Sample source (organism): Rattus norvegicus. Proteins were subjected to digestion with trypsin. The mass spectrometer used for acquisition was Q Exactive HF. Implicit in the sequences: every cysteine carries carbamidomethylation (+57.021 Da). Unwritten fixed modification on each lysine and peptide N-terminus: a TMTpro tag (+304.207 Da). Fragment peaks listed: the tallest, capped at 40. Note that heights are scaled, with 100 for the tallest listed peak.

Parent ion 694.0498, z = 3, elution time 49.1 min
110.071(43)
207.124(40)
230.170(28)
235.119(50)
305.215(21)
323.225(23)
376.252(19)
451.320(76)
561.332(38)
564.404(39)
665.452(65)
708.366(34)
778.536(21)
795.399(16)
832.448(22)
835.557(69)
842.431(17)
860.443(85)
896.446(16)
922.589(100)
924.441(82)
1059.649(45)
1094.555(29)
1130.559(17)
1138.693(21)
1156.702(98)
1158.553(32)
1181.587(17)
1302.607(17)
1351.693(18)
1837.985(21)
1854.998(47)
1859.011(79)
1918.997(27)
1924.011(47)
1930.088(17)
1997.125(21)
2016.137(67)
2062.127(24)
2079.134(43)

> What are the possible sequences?
AGQM[Oxidation]SEPHSGLTLK (prob. 99%)

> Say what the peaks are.
110.071  imm H
207.124  internal-PH-CO
235.119  internal-PH
305.215  intact tag
376.252  b1
451.320  y1
561.332  b3
564.404  y2
665.452  y3
708.366  b4
778.536  y4
795.399  b5
835.557  y5
860.443  b6-CH4SO
896.446  a6
922.589  y6
924.441  b6
1059.649  y7
1094.555  b8-CH4SO
1130.559  a8
1138.693  y8-H2O
1156.702  y8
1158.553  b8
1181.587  b9-CH4SO
1302.607  b10
1351.693  b11-CH4SO

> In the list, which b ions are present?
b1, b3, b4, b5, b6, b8 and b10.

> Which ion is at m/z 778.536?
Ion y4 is the peak at m/z 778.536: the last 4 residues (LTLK), charge 1+.